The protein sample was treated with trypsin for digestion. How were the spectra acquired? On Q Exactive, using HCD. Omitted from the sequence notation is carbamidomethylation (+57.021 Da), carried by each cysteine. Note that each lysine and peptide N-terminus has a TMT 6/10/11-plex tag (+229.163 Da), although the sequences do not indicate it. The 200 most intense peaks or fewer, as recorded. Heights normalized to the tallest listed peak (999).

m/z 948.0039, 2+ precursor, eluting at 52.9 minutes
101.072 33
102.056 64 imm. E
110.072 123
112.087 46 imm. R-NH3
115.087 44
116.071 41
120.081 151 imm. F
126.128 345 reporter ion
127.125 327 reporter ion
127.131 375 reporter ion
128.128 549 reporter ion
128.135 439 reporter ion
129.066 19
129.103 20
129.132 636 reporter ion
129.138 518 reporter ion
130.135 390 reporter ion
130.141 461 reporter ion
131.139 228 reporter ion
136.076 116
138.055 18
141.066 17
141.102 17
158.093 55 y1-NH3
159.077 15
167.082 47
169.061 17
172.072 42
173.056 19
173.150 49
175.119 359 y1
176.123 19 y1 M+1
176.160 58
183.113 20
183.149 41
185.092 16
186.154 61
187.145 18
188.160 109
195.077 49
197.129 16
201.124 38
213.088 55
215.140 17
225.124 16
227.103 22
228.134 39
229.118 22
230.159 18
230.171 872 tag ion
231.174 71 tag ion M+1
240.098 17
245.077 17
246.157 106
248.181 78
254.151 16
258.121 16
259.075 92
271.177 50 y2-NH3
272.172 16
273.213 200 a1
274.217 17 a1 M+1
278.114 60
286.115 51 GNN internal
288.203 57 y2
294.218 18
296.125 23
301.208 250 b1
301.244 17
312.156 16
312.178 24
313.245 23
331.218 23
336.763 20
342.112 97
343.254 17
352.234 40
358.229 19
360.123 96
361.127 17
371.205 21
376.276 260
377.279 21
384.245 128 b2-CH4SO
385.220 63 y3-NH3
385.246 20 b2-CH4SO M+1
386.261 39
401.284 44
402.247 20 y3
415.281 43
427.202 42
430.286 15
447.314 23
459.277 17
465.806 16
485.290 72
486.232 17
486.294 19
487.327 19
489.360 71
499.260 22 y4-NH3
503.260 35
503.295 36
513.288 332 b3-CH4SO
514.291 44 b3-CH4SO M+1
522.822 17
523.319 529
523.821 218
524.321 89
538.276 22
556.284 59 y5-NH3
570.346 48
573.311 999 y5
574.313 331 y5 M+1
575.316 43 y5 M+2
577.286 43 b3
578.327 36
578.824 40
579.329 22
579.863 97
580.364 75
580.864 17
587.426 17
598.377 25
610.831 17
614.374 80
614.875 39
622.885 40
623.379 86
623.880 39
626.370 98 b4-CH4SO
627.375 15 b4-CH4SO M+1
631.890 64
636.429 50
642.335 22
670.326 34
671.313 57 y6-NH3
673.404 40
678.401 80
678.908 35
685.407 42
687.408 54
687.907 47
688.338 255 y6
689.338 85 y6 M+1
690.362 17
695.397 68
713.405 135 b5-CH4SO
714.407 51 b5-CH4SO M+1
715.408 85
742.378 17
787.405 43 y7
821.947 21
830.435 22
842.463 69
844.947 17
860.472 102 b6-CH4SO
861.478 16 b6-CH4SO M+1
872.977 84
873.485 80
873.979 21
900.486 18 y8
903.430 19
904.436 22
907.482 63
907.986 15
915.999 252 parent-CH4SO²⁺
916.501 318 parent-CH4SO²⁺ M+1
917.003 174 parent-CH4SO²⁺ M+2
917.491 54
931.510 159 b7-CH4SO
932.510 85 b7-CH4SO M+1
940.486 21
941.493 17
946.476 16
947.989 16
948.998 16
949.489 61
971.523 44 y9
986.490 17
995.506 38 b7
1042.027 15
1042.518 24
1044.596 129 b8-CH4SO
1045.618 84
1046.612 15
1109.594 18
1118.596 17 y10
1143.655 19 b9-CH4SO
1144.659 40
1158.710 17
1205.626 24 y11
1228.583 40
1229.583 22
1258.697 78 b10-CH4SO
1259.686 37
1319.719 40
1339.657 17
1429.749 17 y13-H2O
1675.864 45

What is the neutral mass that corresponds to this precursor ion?
A neutral mass of 1893.993 Da follows from (m/z − 1.00728) × 2.

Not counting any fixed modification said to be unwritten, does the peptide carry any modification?
Yes; oxidation on M2 and deamidation on N10.

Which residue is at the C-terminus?
R (arginine).

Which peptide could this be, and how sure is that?
1) AM[+15.9949]ELSFALVN[+0.9840]GNNIR	firm

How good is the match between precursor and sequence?
That is an error of +5.9 ppm, since the calculated m/z is 947.9983.

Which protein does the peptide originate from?
AP-1 complex subunit gamma-1 (Ap1g1, P22892), residues 365 to 379.

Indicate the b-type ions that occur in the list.
b1, b3 and b7.